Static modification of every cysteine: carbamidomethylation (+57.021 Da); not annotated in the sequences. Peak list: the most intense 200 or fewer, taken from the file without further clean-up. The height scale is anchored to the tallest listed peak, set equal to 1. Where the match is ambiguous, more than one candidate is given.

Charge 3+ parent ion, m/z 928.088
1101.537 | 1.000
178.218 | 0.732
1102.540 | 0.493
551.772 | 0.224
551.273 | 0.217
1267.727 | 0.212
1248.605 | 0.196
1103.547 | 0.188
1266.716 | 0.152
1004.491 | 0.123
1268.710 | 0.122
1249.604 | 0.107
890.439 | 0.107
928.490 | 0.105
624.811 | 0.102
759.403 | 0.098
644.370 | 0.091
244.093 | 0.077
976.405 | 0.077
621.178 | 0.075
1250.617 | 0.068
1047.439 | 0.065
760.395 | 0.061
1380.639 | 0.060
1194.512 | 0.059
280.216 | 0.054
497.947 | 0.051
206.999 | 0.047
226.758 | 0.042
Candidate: CSEEDLK[+114.0429]AIQDMFPNMDQEVIR
Confidence: highly likely, 90%
Protein: Toll-interacting protein (TOLLIP, Q9H0E2) | Location: 229-250 | Residues the ladder does not order: C1-D5, L6-K7, I9-M12, Q18-R22
Assignments: y9 = 1101.537; y9 iso1 = 1102.540; y9^2 iso1 = 551.772; y9^2 = 551.273; y10 = 1248.605; y9 iso2 = 1103.547; y8 = 1004.491; y10 iso1 = 1249.604; y7 = 890.439; y10^2 = 624.811; y6 = 759.403; y5 = 644.370; QD internal = 244.093; b7 = 976.405; b5 = 621.178; y10 iso2 = 1250.617; b8 = 1047.439

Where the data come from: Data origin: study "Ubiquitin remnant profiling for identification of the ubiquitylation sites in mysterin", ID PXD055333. The sample was prepared from Homo sapiens. Sample details: strain: HEK293T; material: cells; genotype: mysterin RING finger and RZ finger mutant (H4014N/H4509A) overexpression; extract: K-ε-GG ubiquitin remnant peptide enrichment. The digest was prepared with trypsin. Mass spectrometer Orbitrap Fusion Lumos, fragmentation HCD.